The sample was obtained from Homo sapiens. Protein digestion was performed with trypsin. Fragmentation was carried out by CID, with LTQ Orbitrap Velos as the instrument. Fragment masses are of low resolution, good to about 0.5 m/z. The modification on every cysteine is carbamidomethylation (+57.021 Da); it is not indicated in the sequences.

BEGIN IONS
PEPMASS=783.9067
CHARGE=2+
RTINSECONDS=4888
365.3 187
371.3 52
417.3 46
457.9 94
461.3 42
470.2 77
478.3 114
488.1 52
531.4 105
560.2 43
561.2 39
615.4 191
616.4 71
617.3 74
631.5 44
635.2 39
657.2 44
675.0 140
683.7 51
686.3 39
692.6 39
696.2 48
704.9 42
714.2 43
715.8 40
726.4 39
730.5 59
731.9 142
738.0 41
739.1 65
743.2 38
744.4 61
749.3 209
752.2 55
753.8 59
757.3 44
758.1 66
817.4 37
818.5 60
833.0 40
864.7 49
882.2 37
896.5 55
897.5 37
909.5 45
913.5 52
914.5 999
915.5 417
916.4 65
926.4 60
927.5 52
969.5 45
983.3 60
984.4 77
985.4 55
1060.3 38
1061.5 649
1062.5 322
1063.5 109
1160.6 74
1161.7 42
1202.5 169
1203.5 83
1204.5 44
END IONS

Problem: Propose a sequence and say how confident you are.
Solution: FASTVFPSDHIPSR[Label:13C(6)]
ID confidence: 0.99

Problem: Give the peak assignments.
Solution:
- y(3)+, 365.3
- y(4)+, 478.3
- y(5)+, 615.4
- y(6)+, 730.5
- y(7)+, 817.4
- y(8)+, 914.5
- y(8)++, 457.9
- y(9)+, 1061.5
- y(9)++, 531.4
- y(10)+, 1160.6
- y(12)++, 675.0
- b(11)+, 1202.5
- y(4)-NH3+, 461.3
- y(8)-H2O+, 896.5
- y(5)+ iso1, 616.4
- y(8)-H2O+ iso1, 897.5
- y(8)+ iso1, 915.5
- y(9)+ iso1, 1062.5
- y(10)+ iso1, 1161.7
- b(11)+ iso1, 1203.5

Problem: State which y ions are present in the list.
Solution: y3, y4, y5, y6, y7, y8, y9, y10 and y12.

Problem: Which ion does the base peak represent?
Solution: You are looking at y(8)+ at m/z 914.5, which corresponds to the last 8 residues (PSDHIPSR), charge 1+.

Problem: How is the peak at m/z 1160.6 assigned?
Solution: The peak at m/z 1160.6 is y(10)+: the last 10 residues (VFPSDHIPSR), charge 1+.